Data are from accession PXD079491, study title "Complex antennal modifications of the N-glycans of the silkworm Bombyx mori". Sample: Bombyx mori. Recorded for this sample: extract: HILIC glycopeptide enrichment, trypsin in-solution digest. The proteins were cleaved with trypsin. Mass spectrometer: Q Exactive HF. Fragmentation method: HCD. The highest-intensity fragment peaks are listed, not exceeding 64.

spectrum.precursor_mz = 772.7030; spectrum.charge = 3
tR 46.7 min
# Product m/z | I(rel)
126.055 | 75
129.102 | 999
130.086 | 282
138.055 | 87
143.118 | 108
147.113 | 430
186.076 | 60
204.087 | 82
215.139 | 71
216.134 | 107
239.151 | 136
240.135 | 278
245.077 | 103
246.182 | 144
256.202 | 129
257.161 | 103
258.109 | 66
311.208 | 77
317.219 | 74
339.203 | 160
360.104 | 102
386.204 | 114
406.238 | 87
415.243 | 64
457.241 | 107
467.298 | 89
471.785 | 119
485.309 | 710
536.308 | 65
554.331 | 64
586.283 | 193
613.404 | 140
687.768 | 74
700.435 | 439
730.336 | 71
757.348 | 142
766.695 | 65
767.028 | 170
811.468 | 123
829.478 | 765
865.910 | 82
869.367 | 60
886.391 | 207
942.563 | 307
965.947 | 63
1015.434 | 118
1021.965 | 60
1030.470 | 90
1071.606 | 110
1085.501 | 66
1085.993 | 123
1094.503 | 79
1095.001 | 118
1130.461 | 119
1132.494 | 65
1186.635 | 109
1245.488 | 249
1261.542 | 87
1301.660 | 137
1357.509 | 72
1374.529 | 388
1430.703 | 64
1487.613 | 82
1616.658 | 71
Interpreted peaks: 147.113 is y1 +K; 246.182 is y2 +V; 317.219 is y3 +A; 485.309 is y5 +PA; 613.404 is y6 +K; 700.435 is y7 +S; 829.478 is y8 +E; 415.243 is y8 2+; 942.563 is y9 +I; 471.785 is y9 2+; 1071.606 is y10 +E; 536.308 is y10 2+; 1186.635 is y11 +D; 1301.660 is y12 +D; 1430.703 is y13 +E; 865.910 is y16 2+ +GNE; 965.947 is y18 2+ +AE; 1030.470 is y19 2+ +E; 1094.503 is y20 2+ +Q; 257.161 is b2 +KQ; 386.204 is b3 +E; 457.241 is b4 +A; 586.283 is b5 +E; 757.348 is b7 +GN; 886.391 is b8 +E; 1015.434 is b9 +E; 1130.461 is b10 +D; 1245.488 is b11 +D; 1374.529 is b12 +E; 687.768 is b12 2+; 1487.613 is b13 +I; 1616.658 is b14 +E; 1085.501 is b20 2+; 129.102 is y1-H2O; 130.086 is y1-NH3; 811.468 is y8-H2O; 406.238 is y8-H2O 2+; 1021.965 is y19-NH3 2+; 1085.993 is y20-NH3 2+; 239.151 is b2-H2O; 240.135 is b2-NH3; 869.367 is b8-NH3; 1357.509 is b12-NH3; 766.695 is precursor-H2O 3+; 767.028 is precursor-NH3 3+; 216.134 is internal SK; 245.077 is internal ED; 258.109 is internal QE; 339.203 is internal PAAV; 360.104 is internal EDD; 1095.001 is y20 2+ 13C
Assignment: KQEAEGNEEDDEIESKPAAVK, 99%
Bonds covered: 18 of 20; Species: Bombyx mori; Order not shown by the fragments: G6-N7, P17-A18